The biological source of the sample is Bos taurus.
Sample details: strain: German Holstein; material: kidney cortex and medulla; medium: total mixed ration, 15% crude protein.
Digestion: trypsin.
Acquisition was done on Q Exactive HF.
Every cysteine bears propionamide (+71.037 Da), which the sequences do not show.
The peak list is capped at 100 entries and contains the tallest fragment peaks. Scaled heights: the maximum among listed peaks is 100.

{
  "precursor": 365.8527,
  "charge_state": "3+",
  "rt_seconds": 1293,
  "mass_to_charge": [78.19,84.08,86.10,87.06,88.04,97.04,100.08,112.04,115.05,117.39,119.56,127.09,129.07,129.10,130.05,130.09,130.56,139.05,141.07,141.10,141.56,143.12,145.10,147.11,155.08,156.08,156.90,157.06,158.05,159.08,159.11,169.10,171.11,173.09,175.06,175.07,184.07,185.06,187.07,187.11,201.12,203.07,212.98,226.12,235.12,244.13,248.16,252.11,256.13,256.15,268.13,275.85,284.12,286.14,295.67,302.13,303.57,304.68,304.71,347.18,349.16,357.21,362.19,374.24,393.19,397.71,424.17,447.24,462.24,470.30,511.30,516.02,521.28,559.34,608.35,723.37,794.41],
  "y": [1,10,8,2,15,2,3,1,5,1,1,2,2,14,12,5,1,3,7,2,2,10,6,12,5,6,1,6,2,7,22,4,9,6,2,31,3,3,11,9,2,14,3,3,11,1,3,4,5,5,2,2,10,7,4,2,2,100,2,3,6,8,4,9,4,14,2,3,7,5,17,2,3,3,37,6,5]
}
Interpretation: DSVADPHNLK (99%)
Precursor error: +0.6 ppm; Neutral mass: 1094.536 Da
Fragment ions:
84.08: imm. K-NH3
86.10: imm. L/I
87.06: imm. N
88.04: a1
129.10: y1-H2O
130.09: y1-NH3
143.12: internal VA-CO
147.11: y1
159.08: internal AD-CO
159.11: internal SV-CO
169.10: internal SV-H2O
171.11: internal VA
175.07: a2
185.06: b2-H2O
187.07: internal AD
187.11: internal SV
203.07: b2
235.12: internal PH
252.11: internal HN
256.15: y4++
284.12: b3-H2O
286.14: internal VAD
302.13: b3
304.68: y5++
349.16: internal PHN
357.21: y3-NH3
362.19: y6++
374.24: y3
397.71: y7++
447.24: y8++
462.24: internal PHNL
511.30: y4
608.35: y5
723.37: y6
794.41: y7